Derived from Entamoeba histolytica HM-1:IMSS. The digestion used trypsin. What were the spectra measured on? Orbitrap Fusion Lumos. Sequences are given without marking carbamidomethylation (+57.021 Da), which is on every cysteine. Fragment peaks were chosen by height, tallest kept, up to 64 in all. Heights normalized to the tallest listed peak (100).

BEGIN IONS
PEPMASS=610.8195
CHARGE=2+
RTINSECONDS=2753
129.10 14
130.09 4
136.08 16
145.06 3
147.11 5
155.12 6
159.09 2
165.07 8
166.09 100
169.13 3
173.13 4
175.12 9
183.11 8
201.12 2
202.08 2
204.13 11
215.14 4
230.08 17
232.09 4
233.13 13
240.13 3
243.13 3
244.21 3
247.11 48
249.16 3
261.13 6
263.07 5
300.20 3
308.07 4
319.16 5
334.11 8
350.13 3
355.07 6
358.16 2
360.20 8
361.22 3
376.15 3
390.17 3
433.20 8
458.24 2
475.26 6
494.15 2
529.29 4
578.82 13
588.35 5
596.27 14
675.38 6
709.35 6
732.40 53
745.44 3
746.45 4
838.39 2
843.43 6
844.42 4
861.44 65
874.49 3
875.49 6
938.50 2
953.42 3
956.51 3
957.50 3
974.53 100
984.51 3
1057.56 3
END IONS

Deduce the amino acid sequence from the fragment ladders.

The 2+ precursor ion, m/z 610.8195, has neutral mass 1219.624 Da.

y ladder (C-terminus first), start = water + proton (19.018):
y1 175.12: +156.10 = R
y3 361.22: +186.10 = possibly S + V (order not shown)
y4 475.26: +114.04 = N
y5 588.35: +113.09 = L/I
y6 675.38: +87.03 = S
y7 732.40: +57.02 = G
y8 861.44: +129.04 = E
y9 974.53: +113.09 = L/I
Beyond the last y ion, up to the whole peptide (MH+): 246.10 = possibly M(+15.99) + V (order not shown)

b ions in order from the N-terminus, measured from a proton (1.007):
b2 247.11: +246.10 = possibly M(+15.99) + V (order not shown)
b3 360.20: +113.09 = L/I

Together the steps give (246.10 Da)LEGSLN(186.10 Da)R, with each open stretch written as its mass. I and L are not distinguished.

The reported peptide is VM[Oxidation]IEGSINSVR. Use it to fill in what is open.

VM[Oxidation] accounts for the 246.10 gap (calc. 246.104).
SV accounts for the 186.10 gap (calc. 186.100).
Its calculated mass is 1219.623 Da, and the precursor gives 1219.624.

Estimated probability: 0.99
Marked peaks: y(1) 175.12, y(3) 361.22, y(4) 475.26, y(5) 588.35, y(6) 675.38, y(7) 732.40, y(8) 861.44, y(9) 974.53, b(2) 247.11, b(3) 360.20, y(4)-NH3 458.24, y(8)-H2O 843.43, y(8)-NH3 844.42, y(9)-H2O 956.51, y(9)-NH3 957.50, y(10)-CH4SO 1057.56, b(2)-CH4SO 183.11, p-CH4SO++ 578.82, internal GS 145.06, internal SI-CO 173.13, internal SI 201.12, internal NS 202.08, internal IE-CO 215.14, internal M[Oxidation]I-CO 233.13, internal IE 243.13, internal M[Oxidation]I 261.13, internal M[Oxidation]IE 390.17
Probable second peptide in the scan: M[Oxidation]CWEKEDELYNDGK/3 at m/z 611.59, with y(1) 147.11, y(2) 204.13, b(2) 308.07, y(3) 319.16, y(4) 433.20, b(3) 494.15, y(5) 596.27, y(6) 709.35, y(7) 838.39, y(8) 953.42